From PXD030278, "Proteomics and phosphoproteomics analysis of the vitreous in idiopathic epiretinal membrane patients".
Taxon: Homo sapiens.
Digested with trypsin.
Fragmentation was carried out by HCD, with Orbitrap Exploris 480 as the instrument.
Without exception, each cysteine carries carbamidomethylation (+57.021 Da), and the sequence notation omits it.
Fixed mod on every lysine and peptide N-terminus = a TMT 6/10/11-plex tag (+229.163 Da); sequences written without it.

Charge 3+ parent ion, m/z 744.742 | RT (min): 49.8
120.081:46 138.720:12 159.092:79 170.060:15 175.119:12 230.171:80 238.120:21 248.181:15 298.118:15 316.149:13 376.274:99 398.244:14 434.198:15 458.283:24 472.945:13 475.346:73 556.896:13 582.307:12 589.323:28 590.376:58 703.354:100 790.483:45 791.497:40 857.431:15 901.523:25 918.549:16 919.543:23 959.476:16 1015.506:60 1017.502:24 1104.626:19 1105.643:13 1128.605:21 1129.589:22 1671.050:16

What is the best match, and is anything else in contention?
LDMNPGTGIWQSIDVK
Match confidence: near certain

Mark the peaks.
b4	703.354
y1	376.274
intact tag	230.171
imm W	159.092
y2	475.346
b8	1015.506
y3	590.376
y5	790.483
b3	589.323
y6-NH3	901.523
b2	458.283
b9	1128.605
y7	1104.626
y6	918.549
b6	857.431
int SID	316.149

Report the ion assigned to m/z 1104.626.
Peak at m/z 1104.626, assigned y7: the last 7 residues (WQSIDVK), charge 1+.

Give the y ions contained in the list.
y1, y2, y3, y5, y6 and y7.

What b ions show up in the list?
b2, b3, b4, b6, b8 and b9.

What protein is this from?
Growth/differentiation factor 8 (MSTN, O14793), residues 194 to 209.